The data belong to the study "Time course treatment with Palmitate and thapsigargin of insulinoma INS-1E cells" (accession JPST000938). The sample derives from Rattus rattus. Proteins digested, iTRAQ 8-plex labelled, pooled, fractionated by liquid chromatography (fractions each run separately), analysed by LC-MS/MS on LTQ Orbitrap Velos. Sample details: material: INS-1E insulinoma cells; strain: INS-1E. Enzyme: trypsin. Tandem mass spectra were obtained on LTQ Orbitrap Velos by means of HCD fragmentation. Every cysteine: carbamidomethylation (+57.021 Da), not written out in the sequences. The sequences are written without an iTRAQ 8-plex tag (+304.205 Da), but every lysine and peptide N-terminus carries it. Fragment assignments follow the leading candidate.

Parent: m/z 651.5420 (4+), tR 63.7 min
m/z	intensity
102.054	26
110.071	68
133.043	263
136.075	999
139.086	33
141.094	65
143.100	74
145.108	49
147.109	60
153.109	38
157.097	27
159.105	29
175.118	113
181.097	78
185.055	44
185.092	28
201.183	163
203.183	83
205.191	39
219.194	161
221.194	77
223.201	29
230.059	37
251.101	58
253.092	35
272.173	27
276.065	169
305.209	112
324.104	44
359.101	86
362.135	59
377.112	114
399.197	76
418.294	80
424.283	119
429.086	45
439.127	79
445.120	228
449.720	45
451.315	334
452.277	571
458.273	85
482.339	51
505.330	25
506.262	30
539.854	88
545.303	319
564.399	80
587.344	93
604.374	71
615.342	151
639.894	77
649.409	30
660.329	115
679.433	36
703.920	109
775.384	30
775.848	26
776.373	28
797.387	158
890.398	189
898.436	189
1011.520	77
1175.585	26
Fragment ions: 175.118 y1 +R, 458.273 y4 +PSV, 545.303 y5 +S, 660.329 y6 +D, 797.387 y7 +H, 399.197 y7(2+), 898.436 y8 +T, 449.720 y8(2+), 1011.520 y9 +L, 506.262 y9(2+), 775.848 y13(2+), 452.277 b1 +F, 615.342 b2 +Y, 890.398 b4 +CD, 424.283 a1, 587.344 a2, 157.097 internal SP-CO, 185.092 internal SP, 253.092 internal HD, 276.065 internal CD, 324.104 internal YC, 359.101 internal CDT-H2O, 377.112 internal CDT, 439.127 internal YCD, 110.071 immonium H, 133.043 immonium C(cam), 136.075 immonium Y, 305.209 tag ion
Assignment: FYCDYCDTYLTHDSPSVR (very strong)
Calculated mass: 2602.1411 Da
Precursor error: -0.9 ppm
Source protein: U1 small nuclear ribonucleoprotein C (Snrpc, D3ZCL3)
Observed mass: 2602.139 Da
Residues whose order the peaks leave open: C3-D4, C6-Y9, P15-V17